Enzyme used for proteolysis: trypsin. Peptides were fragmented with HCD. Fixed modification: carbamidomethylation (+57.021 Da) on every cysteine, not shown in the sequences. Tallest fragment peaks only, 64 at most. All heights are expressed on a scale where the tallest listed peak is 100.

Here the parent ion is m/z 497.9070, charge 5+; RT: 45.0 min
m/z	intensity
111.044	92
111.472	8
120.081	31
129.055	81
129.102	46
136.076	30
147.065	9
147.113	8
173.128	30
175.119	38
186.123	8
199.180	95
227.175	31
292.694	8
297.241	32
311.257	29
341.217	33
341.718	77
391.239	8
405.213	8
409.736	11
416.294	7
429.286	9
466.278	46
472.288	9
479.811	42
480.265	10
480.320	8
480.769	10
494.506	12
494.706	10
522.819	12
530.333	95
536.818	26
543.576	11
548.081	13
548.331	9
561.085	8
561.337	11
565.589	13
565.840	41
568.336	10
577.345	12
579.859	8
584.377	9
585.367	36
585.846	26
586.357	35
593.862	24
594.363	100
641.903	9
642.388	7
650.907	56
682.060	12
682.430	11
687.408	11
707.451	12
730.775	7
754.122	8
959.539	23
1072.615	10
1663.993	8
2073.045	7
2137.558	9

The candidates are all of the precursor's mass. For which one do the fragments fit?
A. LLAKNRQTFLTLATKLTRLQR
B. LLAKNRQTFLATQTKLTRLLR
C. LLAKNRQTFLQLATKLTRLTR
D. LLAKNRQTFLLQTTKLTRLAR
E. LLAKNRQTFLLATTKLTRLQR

Choice D (LLAKNRQTFLLQTTKLTRLAR).

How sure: near certain, 99%
Peaks accounted for:
- 120.081: immonium F
- 175.119: y1
- 199.180: a2
- 227.175: b2
- 429.286: y7++
- 479.811: y8++
- 494.506: precursor-NH3^5
- 494.706: precursor-NH3^5 13C
- 530.333: y9++
- 536.818: b9++
- 585.367: y10-H2O++
- 585.846: y10-NH3++
- 586.357: b15+++
- 594.363: y10++
- 641.903: y11-H2O++
- 642.388: y11-NH3++
- 650.907: y11++
- 687.408: y17+++
- 707.451: y12++
- 1072.615: b9